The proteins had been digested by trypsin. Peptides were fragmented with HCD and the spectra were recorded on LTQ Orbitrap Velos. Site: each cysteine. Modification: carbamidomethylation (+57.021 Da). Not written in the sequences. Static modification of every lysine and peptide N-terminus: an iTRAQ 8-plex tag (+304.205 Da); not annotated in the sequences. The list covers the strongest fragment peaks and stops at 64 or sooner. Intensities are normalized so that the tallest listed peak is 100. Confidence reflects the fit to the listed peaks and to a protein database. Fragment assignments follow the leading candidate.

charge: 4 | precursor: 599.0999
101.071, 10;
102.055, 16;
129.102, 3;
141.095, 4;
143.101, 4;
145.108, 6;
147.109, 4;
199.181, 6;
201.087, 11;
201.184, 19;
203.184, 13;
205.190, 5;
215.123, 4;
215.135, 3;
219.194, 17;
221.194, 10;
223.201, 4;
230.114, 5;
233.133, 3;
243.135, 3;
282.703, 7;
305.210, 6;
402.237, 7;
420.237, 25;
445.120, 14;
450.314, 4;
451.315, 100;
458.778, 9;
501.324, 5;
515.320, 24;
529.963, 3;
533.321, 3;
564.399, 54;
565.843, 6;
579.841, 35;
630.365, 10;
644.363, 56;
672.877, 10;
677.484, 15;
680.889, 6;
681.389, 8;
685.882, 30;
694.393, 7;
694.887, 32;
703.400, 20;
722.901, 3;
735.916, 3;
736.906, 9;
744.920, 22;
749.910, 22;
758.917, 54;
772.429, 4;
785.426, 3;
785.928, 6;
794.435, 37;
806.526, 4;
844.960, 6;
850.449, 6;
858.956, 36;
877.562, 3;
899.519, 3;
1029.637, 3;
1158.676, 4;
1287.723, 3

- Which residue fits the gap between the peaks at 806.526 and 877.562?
  Spacing 71.036 -> alanine (A), residue mass 71.037.

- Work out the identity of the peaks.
  y1+ (451.32), y2+ (564.40), y2++ (282.70), y3+ (677.48), y4+ (806.53), y5+ (877.56), b1+ (420.24), b2+ (533.32), b4++ (402.24), b5++ (458.78), b6+ (1029.64), b6++ (515.32), b7+ (1158.68), b7++ (579.84), b8+ (1287.72), b8++ (644.36), b9++ (694.89), b10++ (758.92), b11++ (794.44), b12++ (858.96), b5-NH3+ (899.52), b9-H2O++ (685.88), b10-H2O++ (749.91), b11-H2O++ (785.43), b11-NH3++ (785.93), b12-NH3++ (850.45), int AE (201.09), int LE-CO (215.14), int TQ (230.11), int LE (243.14), imm Q (101.07), imm E (102.06), tag ion (305.21)

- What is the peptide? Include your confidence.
  DINRLLEETQAELLK
ID confidence: 0.99

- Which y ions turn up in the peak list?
  y1, y2, y3, y4 and y5.

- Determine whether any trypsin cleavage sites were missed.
  The enzyme failed to cut after R4, giving a count of 1.